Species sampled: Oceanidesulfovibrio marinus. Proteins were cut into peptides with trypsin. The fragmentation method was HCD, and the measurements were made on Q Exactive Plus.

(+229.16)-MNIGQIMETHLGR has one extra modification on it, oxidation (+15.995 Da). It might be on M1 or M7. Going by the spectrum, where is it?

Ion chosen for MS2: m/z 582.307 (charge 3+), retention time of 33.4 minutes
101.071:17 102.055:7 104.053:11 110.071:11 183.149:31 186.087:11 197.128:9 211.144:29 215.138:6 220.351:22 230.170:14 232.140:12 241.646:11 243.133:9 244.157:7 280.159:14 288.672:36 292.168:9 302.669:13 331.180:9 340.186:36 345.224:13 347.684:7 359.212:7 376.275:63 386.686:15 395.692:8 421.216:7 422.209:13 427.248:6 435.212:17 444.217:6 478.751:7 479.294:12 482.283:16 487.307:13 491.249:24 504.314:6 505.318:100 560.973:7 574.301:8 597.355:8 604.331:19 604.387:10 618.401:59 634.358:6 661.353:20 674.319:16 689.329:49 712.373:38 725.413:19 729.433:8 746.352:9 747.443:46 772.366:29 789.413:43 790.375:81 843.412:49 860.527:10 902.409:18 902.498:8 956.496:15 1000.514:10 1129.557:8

The answer is M1, corresponding to (+229.16)-M(+15.99)NIGQIMETHLGR. The assignment to M1 agrees with b2 at 491.249, b5 at 789.413 and y7 at 843.412, while the assignment to M7 does not.

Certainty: 99%
Fragment matches: y2 (232.140) | y3 (345.224) | y4 (482.283) | y4 2+ (241.646) | y5 2+ (292.168) | y6 (712.373) | y7 (843.412) | y7 2+ (422.209) | y8 (956.496) | y8 2+ (478.751) | b2 (491.249) | b3 (604.331) | b4 (661.353) | b5 (789.413) | b6 (902.498) | y6-H2O 2+ (347.684) | b2-CH4SO (427.248) | b4-CH4SO (597.355) | b5-CH4SO (725.413) | parent-CH4SO 3+ (560.973) | Imm-Q (101.071) | Imm-E (102.055) | Imm-M (104.053) | Imm-H (110.071) | intact tag (230.170)